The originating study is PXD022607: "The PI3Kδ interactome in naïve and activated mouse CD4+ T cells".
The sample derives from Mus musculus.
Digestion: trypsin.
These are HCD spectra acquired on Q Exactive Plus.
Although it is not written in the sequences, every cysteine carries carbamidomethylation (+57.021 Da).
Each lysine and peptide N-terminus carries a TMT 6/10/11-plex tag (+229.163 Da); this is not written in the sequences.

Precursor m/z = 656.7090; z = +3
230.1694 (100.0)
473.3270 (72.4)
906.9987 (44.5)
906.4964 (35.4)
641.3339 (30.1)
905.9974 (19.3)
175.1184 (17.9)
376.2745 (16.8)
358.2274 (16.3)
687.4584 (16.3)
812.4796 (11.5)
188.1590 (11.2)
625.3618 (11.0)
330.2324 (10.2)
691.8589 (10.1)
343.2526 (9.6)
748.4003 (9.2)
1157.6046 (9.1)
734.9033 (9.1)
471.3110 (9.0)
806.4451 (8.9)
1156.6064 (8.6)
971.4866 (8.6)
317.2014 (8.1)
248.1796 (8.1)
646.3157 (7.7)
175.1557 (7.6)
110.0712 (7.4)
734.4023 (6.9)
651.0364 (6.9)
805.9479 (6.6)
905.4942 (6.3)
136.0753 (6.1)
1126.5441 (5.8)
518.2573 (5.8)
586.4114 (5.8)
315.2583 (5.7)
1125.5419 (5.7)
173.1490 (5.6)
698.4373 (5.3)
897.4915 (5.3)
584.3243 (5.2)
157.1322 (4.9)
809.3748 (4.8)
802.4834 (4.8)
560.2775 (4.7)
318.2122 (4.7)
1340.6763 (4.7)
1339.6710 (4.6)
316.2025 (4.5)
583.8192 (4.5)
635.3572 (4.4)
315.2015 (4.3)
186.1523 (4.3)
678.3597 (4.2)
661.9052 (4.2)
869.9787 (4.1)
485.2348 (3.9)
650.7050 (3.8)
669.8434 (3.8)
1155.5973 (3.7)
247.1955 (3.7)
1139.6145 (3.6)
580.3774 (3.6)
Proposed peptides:
#1 QCQYKDTLPK (99%)
Modifications: only the fixed ones; Calculated mass: 1967.1119 Da; Precursor mass error: -3.4 ppm; Protein's organism: Mus musculus; Residues the ladder does not order: none
Interpreted peaks:
230.1694 (100.0) (tag ion)
473.3270 (72.4) (y2)
906.9987 (44.5) (n/a)
906.4964 (35.4) (n/a)
641.3339 (30.1) (b6++)
905.9974 (19.3) (n/a)
175.1184 (17.9) (n/a)
376.2745 (16.8) (y1)
358.2274 (16.3) (b1)
687.4584 (16.3) (y4)
812.4796 (11.5) (n/a)
188.1590 (11.2) (n/a)
625.3618 (11.0) (n/a)
330.2324 (10.2) (a1)
691.8589 (10.1) (b7++)
343.2526 (9.6) (n/a)
748.4003 (9.2) (b8++)
1157.6046 (9.1) (n/a)
734.9033 (9.1) (n/a)
471.3110 (9.0) (n/a)
806.4451 (8.9) (y9++ isotope)
1156.6064 (8.6) (n/a)
971.4866 (8.6) (n/a)
317.2014 (8.1) (n/a)
248.1796 (8.1) (n/a)
646.3157 (7.7) (b3)
175.1557 (7.6) (n/a)
110.0712 (7.4) (n/a)
734.4023 (6.9) (n/a)
651.0364 (6.9) (precursor-NH3+++)
805.9479 (6.6) (y9++)
905.4942 (6.3) (n/a)
136.0753 (6.1) (immonium Y)
1126.5441 (5.8) (n/a)
518.2573 (5.8) (b2)
586.4114 (5.8) (y3)
315.2583 (5.7) (n/a)
1125.5419 (5.7) (n/a)
173.1490 (5.6) (n/a)
698.4373 (5.3) (n/a)
897.4915 (5.3) (n/a)
584.3243 (5.2) (b5++ isotope)
157.1322 (4.9) (n/a)
809.3748 (4.8) (b4)
802.4834 (4.8) (y5)
560.2775 (4.7) (n/a)
318.2122 (4.7) (n/a)
1340.6763 (4.7) (n/a)
1339.6710 (4.6) (n/a)
316.2025 (4.5) (n/a)
583.8192 (4.5) (b5++)
635.3572 (4.4) (n/a)
315.2015 (4.3) (n/a)
186.1523 (4.3) (n/a)
678.3597 (4.2) (n/a)
661.9052 (4.2) (y7++)
869.9787 (4.1) (n/a)
485.2348 (3.9) (n/a)
650.7050 (3.8) (precursor-H2O+++)
669.8434 (3.8) (n/a)
1155.5973 (3.7) (n/a)
247.1955 (3.7) (n/a)
1139.6145 (3.6) (n/a)
580.3774 (3.6) (y6++)